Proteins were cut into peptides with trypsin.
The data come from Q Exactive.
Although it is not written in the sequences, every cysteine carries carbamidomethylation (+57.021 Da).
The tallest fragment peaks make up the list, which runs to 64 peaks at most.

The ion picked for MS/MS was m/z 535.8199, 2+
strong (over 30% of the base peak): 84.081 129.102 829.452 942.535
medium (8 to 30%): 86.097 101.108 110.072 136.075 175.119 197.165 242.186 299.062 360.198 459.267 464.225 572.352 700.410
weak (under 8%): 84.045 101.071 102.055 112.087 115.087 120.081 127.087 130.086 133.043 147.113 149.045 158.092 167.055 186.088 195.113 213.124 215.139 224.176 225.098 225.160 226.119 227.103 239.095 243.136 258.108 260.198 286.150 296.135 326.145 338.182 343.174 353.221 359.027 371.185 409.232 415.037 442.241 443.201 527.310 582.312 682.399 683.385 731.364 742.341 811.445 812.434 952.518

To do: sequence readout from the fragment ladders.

The 2+ precursor ion, m/z 535.8199, has neutral mass 1069.625 Da.

The y-ion series, read from the C-terminus, with a start of 19.018 (water plus a proton):
y1 175.119: +156.101 = R
y3 360.198: +185.079 = a gap, perhaps A + N, or G + Q
y4 459.267: +99.069 = V
y5 572.352: +113.085 = L/I
y6 700.410: +128.058 = Q
y7 829.452: +129.042 = E
y8 942.535: +113.083 = L/I
Last y ion to MH+: 128.10 = K

Result: KLEQLV[gap 185.079]R, incomplete where a mass is shown. L is written for L/I.

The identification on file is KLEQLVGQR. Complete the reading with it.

GQ accounts for the 185.079 gap (calc. 185.080).
The peptide's calculated mass is 1069.624 Da.

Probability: 0.99
Interpreted peaks:
  84.081 imm K-NH3
  829.452 y7
  942.535 y8
  700.410 y6
  175.119 y1
  86.097 imm L/I
  459.267 y4
  572.352 y5
  360.198 y3
  101.108 a1
  242.186 b2
  84.045 imm E-H2O
  224.176 b2-H2O
  811.445 y7-H2O
  353.221 b3-H2O
  102.055 imm E
  683.385 y6-NH3
  225.160 b2-NH3
  527.310 precursor-NH3++
  101.071 imm Q
  112.087 imm R-NH3
  442.241 y4-NH3
  258.108 EQ internal
  286.150 y2-NH3
  215.139 LE-CO internal
  343.174 y3-NH3
  158.092 y1-NH3
  186.088 GQ internal
  243.136 LE internal